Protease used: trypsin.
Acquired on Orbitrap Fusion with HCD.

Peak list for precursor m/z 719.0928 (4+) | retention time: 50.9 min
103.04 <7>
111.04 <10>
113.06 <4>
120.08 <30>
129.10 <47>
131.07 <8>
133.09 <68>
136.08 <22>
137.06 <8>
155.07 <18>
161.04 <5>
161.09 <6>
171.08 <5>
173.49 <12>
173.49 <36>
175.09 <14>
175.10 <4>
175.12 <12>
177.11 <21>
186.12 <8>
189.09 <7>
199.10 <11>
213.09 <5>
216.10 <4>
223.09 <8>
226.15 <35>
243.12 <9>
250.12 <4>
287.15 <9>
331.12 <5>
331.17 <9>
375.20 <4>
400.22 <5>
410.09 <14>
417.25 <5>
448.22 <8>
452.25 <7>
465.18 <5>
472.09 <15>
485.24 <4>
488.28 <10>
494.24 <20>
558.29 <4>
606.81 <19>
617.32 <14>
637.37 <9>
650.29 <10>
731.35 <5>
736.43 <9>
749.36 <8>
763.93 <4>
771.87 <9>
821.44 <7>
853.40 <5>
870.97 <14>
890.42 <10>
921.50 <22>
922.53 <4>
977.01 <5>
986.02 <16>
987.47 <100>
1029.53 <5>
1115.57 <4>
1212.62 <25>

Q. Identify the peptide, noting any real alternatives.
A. GKDFW(+15.99)VFGTNYTNDPKPGTDEALER 90%

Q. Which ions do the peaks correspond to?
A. y(9) at 987.47; imm(F) at 120.08; y(11) at 1212.62; imm(Y) at 136.08; y(9) 2+ at 494.24; y(11) 2+ at 606.81; y(5) at 617.32; y(1) at 175.12; b(5) at 650.29; y(4) at 488.28; y(8) at 890.42; y(14) 2+ at 771.87; b(6) at 749.36; b(2) at 186.12; b(4) at 448.22; y(15) 2+ at 853.40; y(3) at 417.25; b(6)-H2O at 731.35; DFW(+15.99) internal at 465.18; y(3)-NH3 at 400.22; TND internal at 331.12; b(4)-NH3 2+ at 216.10; y(10) 2+ at 558.29; y(10) at 1115.57; y(9)-H2O 2+ at 485.24